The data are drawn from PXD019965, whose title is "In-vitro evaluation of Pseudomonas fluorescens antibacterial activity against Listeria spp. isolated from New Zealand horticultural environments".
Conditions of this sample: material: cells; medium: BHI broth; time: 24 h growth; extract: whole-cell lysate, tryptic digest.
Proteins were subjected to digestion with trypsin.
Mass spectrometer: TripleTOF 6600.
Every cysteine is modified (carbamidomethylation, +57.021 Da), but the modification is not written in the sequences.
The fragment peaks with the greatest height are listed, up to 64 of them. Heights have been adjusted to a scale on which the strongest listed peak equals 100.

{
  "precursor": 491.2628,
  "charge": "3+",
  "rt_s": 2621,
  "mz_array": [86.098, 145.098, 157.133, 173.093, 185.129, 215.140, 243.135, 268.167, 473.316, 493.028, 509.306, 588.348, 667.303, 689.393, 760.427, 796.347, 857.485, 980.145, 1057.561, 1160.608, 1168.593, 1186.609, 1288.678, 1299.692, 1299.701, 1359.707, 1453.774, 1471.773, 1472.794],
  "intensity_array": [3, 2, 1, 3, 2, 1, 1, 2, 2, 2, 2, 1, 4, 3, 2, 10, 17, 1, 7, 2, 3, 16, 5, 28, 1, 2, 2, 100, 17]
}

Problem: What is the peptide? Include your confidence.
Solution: ATLEAEPATDGLRK
Confidence: very high

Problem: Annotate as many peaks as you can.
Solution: 473.316 -> y4, 588.348 -> y5 +D, 689.393 -> y6 +T, 760.427 -> y7 +A, 857.485 -> y8 +P, 1057.561 -> y10 +AE, 1186.609 -> y11 +E, 1299.692 -> y12 +L, 173.093 -> b2 +AT, 1168.593 -> y11-H2O, 268.167 -> b3-H2O, 145.098 -> a2, 1471.773 -> parent, 86.098 -> immonium L/I

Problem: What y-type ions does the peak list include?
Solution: y4, y5, y6, y7, y8, y10, y11 and y12.